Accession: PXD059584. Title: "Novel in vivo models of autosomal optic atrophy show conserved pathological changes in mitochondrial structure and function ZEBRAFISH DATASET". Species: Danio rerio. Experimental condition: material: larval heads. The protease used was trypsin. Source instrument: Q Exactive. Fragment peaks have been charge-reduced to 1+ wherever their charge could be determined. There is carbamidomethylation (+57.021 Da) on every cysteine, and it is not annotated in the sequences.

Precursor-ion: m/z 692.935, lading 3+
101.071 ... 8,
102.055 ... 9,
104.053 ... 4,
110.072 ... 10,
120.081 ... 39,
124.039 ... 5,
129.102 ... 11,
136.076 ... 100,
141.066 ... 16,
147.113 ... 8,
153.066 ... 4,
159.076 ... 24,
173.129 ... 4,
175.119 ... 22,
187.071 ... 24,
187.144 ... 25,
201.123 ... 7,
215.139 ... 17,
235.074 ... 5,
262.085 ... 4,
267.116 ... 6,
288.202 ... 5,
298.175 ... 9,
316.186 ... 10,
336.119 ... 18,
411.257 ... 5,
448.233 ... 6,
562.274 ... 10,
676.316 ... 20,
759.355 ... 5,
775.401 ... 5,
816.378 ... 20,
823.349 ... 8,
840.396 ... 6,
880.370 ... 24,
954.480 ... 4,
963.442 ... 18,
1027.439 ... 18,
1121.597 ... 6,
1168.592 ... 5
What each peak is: 104.053 Imm-M, 120.081 Imm-F, 136.076 Imm-Y, 159.076 int AD-CO, 175.119 y1, 187.071 int AD, 235.074 int SM[+15.9949], 262.085 int M[+15.9949]N, 288.202 y2, 336.119 b3, 448.233 y3, 562.274 y4, 676.316 y5, 759.355 y6-CH4SO, 816.378 y7-CH4SO, 823.349 y6, 880.370 y7, 963.442 y8-CH4SO, 1027.439 y8
Peptide: GDYADYMSM[+15.9949]FGM[+15.9949]NNCIR
Conf.: 50%
Lower-ranked matches: GDYADYM[+15.9949]SMFGM[+15.9949]NNCIR (50%)
The peaks do not settle the modification site.
From protein: Crystallin, gamma M2d15 (crygm2d15, A0A8M1N0R2); Position in protein: 62-78; Protein's organism: Danio rerio; Precursor neutral mass: 2075.783 Da